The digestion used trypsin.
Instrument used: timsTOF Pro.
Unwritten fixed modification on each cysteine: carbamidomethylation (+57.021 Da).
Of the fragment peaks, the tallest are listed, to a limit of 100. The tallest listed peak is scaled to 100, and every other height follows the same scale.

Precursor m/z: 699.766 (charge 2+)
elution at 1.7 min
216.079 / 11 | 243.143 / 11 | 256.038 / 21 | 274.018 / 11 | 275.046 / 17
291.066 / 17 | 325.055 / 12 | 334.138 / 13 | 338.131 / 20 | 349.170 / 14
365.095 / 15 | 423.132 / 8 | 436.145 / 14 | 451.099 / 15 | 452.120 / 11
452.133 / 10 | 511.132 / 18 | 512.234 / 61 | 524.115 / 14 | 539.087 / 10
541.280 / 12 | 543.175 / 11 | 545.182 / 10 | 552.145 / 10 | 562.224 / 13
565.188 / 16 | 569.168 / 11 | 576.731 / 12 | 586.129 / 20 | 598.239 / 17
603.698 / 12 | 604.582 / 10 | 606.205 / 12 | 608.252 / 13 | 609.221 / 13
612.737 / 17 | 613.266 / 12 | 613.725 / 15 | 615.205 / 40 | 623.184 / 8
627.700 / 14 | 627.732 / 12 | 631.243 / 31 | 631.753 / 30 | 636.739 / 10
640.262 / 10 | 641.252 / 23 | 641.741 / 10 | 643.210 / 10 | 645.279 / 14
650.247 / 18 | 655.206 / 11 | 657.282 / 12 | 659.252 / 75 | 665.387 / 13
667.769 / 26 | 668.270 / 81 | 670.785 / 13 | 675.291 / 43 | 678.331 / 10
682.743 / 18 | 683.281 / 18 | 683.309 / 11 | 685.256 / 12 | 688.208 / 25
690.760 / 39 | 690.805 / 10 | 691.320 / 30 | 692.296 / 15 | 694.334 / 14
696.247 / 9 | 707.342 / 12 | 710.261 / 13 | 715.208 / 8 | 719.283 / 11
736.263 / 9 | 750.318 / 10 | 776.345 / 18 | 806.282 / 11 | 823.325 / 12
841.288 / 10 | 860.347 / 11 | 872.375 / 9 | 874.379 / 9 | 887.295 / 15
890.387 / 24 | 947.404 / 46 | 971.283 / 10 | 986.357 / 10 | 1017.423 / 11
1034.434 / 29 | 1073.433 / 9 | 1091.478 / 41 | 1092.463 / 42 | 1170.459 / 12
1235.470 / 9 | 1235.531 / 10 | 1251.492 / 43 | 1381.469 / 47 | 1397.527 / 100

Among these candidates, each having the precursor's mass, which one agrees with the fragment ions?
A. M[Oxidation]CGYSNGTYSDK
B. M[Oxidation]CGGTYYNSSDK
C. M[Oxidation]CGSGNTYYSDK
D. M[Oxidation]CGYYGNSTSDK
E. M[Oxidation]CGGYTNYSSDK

C, M[Oxidation]CGSGNTYYSDK. Counting the matched b and y ions gives 7 for A, 5 for B, 13 for C, 5 for D and 5 for E.

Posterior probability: 99%
Interpreted peaks: y3 at 349.170 | b3 at 365.095 | b4 at 452.133 | y4 at 512.234 | b6 at 623.184 | y5-H2O at 657.282 | precursor-CH4SO++ at 667.769 | y5 at 675.291 | precursor-H2O++ at 690.760 | y6 at 776.345 | y7-H2O at 872.375 | b8 at 887.295 | y7 at 890.387 | y8 at 947.404 | y9-NH3 at 1017.423 | y9 at 1034.434 | y10-H2O at 1073.433 | y10 at 1091.478 | y11 at 1251.492